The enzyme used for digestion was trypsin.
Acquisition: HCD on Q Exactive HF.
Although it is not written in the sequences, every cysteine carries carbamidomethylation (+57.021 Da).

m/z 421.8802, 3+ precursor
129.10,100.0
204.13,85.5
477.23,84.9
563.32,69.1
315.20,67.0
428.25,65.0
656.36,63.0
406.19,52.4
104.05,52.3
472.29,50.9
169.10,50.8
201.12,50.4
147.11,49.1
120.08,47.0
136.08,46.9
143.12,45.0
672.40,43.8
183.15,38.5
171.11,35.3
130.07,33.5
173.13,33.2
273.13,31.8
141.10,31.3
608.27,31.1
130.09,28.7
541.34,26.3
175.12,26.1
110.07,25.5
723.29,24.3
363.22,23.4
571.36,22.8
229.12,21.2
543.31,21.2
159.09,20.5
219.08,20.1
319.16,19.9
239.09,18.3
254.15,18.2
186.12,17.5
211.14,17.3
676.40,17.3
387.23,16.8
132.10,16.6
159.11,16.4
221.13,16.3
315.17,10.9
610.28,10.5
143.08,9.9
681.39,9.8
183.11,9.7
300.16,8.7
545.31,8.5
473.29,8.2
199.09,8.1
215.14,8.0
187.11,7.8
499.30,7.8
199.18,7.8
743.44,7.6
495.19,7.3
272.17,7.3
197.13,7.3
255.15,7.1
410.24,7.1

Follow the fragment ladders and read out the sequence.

Precursor (3+) at m/z 421.8802: neutral mass 1262.619 Da.

y ions: C-terminus first, starting mass water plus a proton (19.018):
y1 147.11: +128.09 = K
y2 204.13: +57.02 = G
y3 319.16: +115.03 = D
y4 406.19: +87.03 = S
y5 477.23: +71.04 = A
y6 608.27: +131.04 = M
y7 723.29: +115.02 = D
End of the y ladder to MH+: 540.34 = a gap (residues unknown)

b series, read from the N-terminus, starting from a proton (1.007):
b2 186.12: +185.11 = a gap, perhaps G + K
b3 315.17: +129.05 = E
b4 428.25: +113.08 = L/I
b5 541.34: +113.09 = L/I
b6 656.36: +115.02 = D

These steps get as far as [gap 185.11]ELLDMASDGK, leaving the gaps open. Mass does not tell L from I, so L stands for either.

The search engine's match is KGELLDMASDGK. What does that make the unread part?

185.11 Da is KG, whose residues add up to 185.116.
Its calculated mass is 1262.618 Da, and the precursor gives 1262.619.

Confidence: 99%
Fragment annotation: imm. M at 104.05; y1-H2O at 129.10; y1-NH3 at 130.09; y1 at 147.11; b2-NH3 at 169.10; b2 at 186.12; y2-NH3 at 187.11; y2 at 204.13; GEL internal at 300.16; b3 at 315.17; y3 at 319.16; y4 at 406.19; b4-H2O at 410.24; b4 at 428.25; y5 at 477.23; b5 at 541.34; y6 at 608.27; b6 at 656.36; y7 at 723.29